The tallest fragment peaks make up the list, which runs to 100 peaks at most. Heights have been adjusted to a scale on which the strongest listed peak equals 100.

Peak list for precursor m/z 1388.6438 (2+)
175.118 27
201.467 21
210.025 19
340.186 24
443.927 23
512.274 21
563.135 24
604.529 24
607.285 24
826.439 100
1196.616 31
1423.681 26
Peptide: SFVPLEDDGFM[+15.9949]VYSLSM[+15.9949]PPGTALDR
Conf.: 0.60
Identified fragments:
* 175.118 = y1+
* 826.439 = y8+
* 1423.681 = y13+
* 340.186 = internal-PLE

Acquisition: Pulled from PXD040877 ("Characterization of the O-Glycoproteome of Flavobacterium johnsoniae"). The origin of the sample is Flavobacterium johnsoniae UW101. Experimental condition: strain: UW101; extract: SDS-PAGE gel bands, trypsin digest. The protease used was trypsin. The peptides were measured on Orbitrap Fusion Lumos.